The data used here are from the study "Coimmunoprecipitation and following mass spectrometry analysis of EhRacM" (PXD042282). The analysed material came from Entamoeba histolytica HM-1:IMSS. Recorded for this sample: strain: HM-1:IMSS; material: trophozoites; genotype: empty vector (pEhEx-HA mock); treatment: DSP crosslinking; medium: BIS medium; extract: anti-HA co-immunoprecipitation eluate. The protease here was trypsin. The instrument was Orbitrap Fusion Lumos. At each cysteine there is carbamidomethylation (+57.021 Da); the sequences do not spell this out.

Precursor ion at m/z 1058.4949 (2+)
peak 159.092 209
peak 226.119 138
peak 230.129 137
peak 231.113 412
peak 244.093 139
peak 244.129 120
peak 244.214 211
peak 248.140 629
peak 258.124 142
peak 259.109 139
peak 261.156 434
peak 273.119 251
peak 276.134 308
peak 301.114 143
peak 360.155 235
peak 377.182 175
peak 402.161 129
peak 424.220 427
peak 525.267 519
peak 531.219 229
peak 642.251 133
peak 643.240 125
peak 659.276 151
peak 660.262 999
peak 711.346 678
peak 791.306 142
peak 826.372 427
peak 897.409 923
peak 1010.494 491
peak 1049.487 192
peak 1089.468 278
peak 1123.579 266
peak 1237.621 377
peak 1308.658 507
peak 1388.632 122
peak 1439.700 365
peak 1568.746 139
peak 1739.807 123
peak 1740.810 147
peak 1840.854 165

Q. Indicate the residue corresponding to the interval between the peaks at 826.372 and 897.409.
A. The step is 71.037; alanine (A) has residue mass 71.037 and matches it.

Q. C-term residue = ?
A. K, that is, lysine.

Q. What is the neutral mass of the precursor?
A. That works out to 2114.975 Da: (m/z − 1.00728) × 2.

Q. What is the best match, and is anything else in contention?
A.
1. QFTGNEMANLIADWTYNK (very high, 99%)

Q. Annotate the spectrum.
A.
| m/z | ion |
|---|---|
| 261.156 | y2 |
| 424.220 | y3 |
| 525.267 | y4 |
| 711.346 | y5 |
| 826.372 | y6 |
| 897.409 | y7 |
| 1010.494 | y8 |
| 1123.579 | y9 |
| 1237.621 | y10 |
| 1308.658 | y11 |
| 1439.700 | y12 |
| 1568.746 | y13 |
| 1739.807 | y15 |
| 1840.854 | y16 |
| 276.134 | b2 |
| 377.182 | b3 |
| 244.129 | y2-NH3 |
| 258.124 | b2-H2O |
| 259.109 | b2-NH3 |
| 360.155 | b3-NH3 |
| 531.219 | b5-NH3 |
| 659.276 | b6-H2O |
| 660.262 | b6-NH3 |
| 791.306 | b7-NH3 |
| 1089.468 | b10-NH3 |
| 248.140 | a2 |
| 1049.487 | prec-H2O++ |
| 244.093 | internal NE |
| 273.119 | internal TGN |
| 301.114 | internal GNE |
| 402.161 | internal TGNE |
| 159.092 | immonium W |
| 1740.810 | y15 isotope |

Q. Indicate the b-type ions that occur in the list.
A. b2 and b3.

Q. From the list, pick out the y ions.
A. y2, y3, y4, y5, y6, y7, y8, y9, y10, y11, y12, y13, y15 and y16.

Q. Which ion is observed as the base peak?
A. Peak at m/z 660.262, assigned b6-NH3: the first 6 residues (QFTGNE), charge 1+ after loss of ammonia.